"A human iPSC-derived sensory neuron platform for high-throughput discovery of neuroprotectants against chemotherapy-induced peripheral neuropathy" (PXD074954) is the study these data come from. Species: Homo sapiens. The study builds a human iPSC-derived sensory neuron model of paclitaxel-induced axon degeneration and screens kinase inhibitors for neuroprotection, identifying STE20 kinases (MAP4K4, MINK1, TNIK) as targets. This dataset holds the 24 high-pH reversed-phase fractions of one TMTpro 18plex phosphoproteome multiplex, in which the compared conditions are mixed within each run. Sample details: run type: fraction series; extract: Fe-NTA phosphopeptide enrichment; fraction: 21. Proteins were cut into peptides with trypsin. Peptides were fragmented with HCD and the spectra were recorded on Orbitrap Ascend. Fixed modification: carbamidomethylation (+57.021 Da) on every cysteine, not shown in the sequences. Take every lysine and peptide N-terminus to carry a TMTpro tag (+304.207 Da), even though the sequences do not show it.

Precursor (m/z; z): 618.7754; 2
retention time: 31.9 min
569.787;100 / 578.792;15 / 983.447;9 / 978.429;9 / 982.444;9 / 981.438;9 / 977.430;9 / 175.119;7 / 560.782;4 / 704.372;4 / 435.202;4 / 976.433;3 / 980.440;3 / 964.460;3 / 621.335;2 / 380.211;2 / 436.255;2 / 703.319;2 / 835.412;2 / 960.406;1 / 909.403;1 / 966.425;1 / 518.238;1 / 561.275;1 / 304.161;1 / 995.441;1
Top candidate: MGQT(ph)MER 0.99
PTMs: phosphorylation on T4
Formula: C40[13C]7H83N12[15N]2O18PS2
Calculated monoisotopic mass: 1235.5364 Da
Neutral mass: 1235.536 Da
Order not shown by the fragments: G2-Q3
Ions assigned: precursor-H3PO4^2 569.79, y1 175.12, b4-H3PO4 704.37, y3 435.20, b6-H3PO4 964.46, b3 621.34, b1 436.26, y6-H3PO4 703.32, b5-H3PO4 835.41, y4-H3PO4 518.24, y2 304.16